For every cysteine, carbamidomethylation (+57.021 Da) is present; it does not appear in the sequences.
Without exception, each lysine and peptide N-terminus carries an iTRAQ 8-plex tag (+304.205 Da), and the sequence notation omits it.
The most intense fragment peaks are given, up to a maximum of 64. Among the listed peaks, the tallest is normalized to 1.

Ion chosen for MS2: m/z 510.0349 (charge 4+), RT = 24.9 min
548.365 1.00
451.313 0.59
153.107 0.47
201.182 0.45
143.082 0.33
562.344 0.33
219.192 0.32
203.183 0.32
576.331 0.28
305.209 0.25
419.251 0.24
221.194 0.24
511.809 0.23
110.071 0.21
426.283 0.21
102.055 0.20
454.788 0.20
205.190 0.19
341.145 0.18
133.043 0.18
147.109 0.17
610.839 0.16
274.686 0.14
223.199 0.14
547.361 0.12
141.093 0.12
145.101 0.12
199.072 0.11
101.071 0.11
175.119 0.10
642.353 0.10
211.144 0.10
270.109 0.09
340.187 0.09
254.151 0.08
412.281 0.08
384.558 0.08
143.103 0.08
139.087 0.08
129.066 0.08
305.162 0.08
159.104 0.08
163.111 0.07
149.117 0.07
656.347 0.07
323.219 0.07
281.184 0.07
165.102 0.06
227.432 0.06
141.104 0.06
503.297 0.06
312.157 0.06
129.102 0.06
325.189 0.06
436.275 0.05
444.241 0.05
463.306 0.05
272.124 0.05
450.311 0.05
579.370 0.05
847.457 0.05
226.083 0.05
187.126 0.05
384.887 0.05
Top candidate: NKGNECFQK (prob. 99%)
Modified residues: only the fixed ones; Chemical formula: C67[13C]21H145N24[15N]3O25S; Calculated monoisotopic mass: 2036.1241 Da; Precursor mass error: -6.7 ppm; Backbone bonds with an ion: 8 of 8
Assigned peaks:
451.313 → y1
579.370 → y2
419.251 → b1
426.283 → b2++
454.788 → b3++
511.809 → b4++
576.331 → b5++
656.347 → b6++
562.344 → y2-NH3
503.297 → b4-NH3++
101.071 → Imm-Q
102.055 → Imm-E
133.043 → Imm-C(cam)
305.209 → cleaved tag

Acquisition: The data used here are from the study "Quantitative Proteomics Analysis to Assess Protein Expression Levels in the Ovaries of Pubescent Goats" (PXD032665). Species of origin: Capra hircus. Sample details: strain: Anhui white goat; material: ovary; itraq mix: prepubertal and pubertal ovaries. Protease: trypsin. MS/MS acquired on Q Exactive HF.